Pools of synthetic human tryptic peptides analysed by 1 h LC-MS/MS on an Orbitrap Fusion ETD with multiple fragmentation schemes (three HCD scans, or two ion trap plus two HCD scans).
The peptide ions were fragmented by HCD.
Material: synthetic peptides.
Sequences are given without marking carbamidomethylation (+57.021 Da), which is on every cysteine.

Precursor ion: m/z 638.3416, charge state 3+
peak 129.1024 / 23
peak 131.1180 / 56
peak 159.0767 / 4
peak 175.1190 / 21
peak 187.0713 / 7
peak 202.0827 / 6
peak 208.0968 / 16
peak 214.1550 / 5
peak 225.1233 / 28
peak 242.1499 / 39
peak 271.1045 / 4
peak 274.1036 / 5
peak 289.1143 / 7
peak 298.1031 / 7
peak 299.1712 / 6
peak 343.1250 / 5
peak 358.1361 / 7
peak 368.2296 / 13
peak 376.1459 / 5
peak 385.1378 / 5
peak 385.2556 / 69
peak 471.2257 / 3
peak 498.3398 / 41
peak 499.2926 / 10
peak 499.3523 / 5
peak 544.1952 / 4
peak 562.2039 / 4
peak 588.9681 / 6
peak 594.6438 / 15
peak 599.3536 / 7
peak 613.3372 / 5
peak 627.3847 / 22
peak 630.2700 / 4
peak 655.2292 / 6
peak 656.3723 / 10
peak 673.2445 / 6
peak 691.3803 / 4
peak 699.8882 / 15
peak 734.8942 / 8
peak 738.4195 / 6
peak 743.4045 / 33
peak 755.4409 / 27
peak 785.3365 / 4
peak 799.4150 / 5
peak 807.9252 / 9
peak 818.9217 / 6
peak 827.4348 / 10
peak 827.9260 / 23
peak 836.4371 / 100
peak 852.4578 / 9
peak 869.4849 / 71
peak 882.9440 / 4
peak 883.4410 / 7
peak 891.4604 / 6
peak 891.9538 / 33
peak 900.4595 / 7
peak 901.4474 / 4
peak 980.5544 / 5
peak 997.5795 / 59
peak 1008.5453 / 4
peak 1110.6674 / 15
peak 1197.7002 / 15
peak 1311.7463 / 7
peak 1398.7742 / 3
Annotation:
ion	m/z
y1 +R	175.1190
y3 +PL	385.2556
y4 +L	498.3398
y5 +E	627.3847
y6 +Q	755.4409
y7 +N	869.4849
y8 +K	997.5795
y8++	499.2926
y9 +I	1110.6674
y10 +S	1197.7002
y10++	599.3536
y11 +N	1311.7463
y11++	656.3723
y12 +S	1398.7742
y12++	699.8882
y13++ +S	743.4045
y14++ +E	807.9252
y15++ +G	836.4371
y16++ +Q	900.4595
b2 +LQ	242.1499
b3 +G	299.1712
y3-NH3	368.2296
y6-NH3	738.4195
y7-NH3	852.4578
y8-NH3	980.5544
y12-NH3++	691.3803
y13-NH3++	734.8942
y14-NH3++	799.4150
y15-H2O++	827.4348
y15-NH3++	827.9260
y16-H2O++	891.4604
y16-NH3++	891.9538
b2-NH3	225.1233
b8-H2O	785.3365
a2	214.1550
internal GE-CO	159.0767
internal GE	187.0713
internal SN	202.0827
internal SSN-H2O	271.1045
internal GES	274.1036
internal SSN	289.1143
internal SSNS	376.1459
Top candidate: LQGESSNSIKNQELPLR
Probability correct: 99%
Modifications: none
Precursor error: +0.8 ppm
Cleavages seen: 15 of 16